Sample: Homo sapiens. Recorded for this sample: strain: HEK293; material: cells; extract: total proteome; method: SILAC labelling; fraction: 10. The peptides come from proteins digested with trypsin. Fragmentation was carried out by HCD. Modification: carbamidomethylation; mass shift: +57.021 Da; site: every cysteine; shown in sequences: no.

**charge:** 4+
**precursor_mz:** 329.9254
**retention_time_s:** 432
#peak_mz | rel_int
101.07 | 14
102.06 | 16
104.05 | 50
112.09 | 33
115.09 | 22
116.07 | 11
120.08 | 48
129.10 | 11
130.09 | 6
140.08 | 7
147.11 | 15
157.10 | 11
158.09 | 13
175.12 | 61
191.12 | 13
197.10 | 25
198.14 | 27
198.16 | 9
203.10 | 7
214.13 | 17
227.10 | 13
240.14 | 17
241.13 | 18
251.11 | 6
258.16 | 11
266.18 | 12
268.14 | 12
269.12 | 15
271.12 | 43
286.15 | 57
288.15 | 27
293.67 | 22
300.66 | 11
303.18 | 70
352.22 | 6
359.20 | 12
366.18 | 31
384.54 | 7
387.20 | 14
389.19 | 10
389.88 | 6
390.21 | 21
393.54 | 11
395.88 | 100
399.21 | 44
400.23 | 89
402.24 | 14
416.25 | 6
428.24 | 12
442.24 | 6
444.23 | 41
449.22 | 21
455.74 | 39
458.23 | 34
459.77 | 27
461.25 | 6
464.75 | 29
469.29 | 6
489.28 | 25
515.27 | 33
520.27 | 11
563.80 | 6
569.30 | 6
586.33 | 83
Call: MRTEGRPSVQR
P(correct): 0.99
Other possibilities: none found
Modifications: none
Molecular formula: C52H93N21O17S
Theoretical neutral mass: 1315.6779 Da
Bonds covered: 9 of 10
Source protein: Angiomotin (AMOT, Q4VCS5)
Species: Homo sapiens
Ion assignments: imm Q (101.07) | imm E (102.06) | imm M (104.05) | imm R-NH3 (112.09) | y1-NH3 (158.09) | y1 (175.12) | internal GR (214.13) | internal RT-H2O (240.14) | b4-NH3^2 (251.11) | internal RT (258.16) | b2-NH3 (271.12) | y2-NH3 (286.15) | b2 (288.15) | y5^2 (293.67) | y2 (303.18) | b6^2 (366.18) | internal RTE (387.20) | b3 (389.19) | y10^3 (395.88) | y7^2 (400.23) | y3 (402.24) | b8-H2O^2 (449.22) | y8-H2O^2 (455.74) | b8^2 (458.23) | y8^2 (464.75) | y4 (489.28) | y9^2 (515.27) | y5-NH3 (569.30) | y5 (586.33)